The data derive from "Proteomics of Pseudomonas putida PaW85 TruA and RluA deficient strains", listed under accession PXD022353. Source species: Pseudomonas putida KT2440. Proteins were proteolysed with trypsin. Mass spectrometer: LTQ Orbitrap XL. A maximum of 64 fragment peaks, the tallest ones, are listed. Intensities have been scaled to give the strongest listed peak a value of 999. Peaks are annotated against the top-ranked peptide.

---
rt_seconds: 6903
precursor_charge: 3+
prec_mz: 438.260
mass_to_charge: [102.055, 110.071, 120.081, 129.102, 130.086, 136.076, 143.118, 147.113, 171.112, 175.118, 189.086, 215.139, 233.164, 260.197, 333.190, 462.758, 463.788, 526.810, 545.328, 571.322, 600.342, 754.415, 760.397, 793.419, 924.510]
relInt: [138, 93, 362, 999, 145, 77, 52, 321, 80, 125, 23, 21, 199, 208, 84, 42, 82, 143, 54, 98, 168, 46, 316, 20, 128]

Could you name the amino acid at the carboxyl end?
Lysine, written K.

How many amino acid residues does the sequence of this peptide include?
It contains 11 residues.

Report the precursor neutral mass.
Multiplying (m/z − 1.00728) by 3 gives a neutral mass of 1311.758 Da.

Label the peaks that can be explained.
y1 +K	147.11
y2 +L	260.20
y6	754.42
y8 +GI	924.51
y8++	462.76
y9++ +K	526.81
y10++ +F	600.34
y1-H2O	129.10
y1-NH3	130.09
a2	233.16
int GI-CO	143.12
int GI	171.11
int FKG	333.19
E immonium	102.06
H immonium	110.07
F immonium	120.08

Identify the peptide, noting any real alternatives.
IFKGIHDLELK, 0.99

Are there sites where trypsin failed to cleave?
Count: 1. Location: after K3.

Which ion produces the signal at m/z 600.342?
For m/z 600.342, the assignment is y10++: the last 10 residues (FKGIHDLELK), charge 2+.